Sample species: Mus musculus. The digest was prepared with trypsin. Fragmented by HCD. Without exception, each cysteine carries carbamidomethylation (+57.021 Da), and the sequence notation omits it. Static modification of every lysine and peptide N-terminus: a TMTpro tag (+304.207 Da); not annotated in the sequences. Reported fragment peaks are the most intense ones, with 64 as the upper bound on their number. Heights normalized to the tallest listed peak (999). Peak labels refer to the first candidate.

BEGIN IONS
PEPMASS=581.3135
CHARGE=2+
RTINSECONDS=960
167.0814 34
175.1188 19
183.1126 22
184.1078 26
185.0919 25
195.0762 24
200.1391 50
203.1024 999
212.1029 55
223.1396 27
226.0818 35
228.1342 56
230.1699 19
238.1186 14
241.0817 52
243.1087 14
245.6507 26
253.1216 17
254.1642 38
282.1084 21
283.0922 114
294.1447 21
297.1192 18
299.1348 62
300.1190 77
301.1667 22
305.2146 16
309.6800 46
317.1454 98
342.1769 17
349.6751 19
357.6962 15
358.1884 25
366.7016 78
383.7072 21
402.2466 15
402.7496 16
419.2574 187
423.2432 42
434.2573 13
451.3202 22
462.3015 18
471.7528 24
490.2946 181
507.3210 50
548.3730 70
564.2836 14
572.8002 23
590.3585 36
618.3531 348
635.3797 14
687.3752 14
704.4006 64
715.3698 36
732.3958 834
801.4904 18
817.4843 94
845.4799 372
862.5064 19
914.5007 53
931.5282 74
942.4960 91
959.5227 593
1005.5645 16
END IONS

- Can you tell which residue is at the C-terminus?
  S, serine.

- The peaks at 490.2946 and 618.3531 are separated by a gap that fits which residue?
  Delta = 128.0585; match: glutamine (Q) (residue mass 128.0586).

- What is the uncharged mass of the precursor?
  The neutral mass is 1160.612 Da, from (m/z − 1.00728) × 2.

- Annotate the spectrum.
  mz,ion
203.10,y(2) +PS
317.15,y(3) +N
419.26,b(1) +N
490.29,b(2) +A
618.35,b(3) +Q
732.40,b(4) +N
845.48,b(5) +I
959.52,b(6) +N
185.09,y(2)-H2O
299.13,y(3)-H2O
300.12,y(3)-NH3
715.37,b(4)-NH3
942.50,b(6)-NH3
462.30,a(2)
590.36,a(3)
704.40,a(4)
817.48,a(5)
931.53,a(6)
572.80,prec-NH3++
184.11,internal NP-CO
200.14,internal NI-CO
212.10,internal NP
228.13,internal NI
243.11,internal QN
342.18,internal NIN
305.21,tag ion

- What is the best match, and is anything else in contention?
  NAQNINPS (prob. 0.99)

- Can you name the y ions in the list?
  y2 and y3.

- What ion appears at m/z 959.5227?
  m/z 959.5227, ion b(6), the first 6 residues (NAQNIN), charge 1+.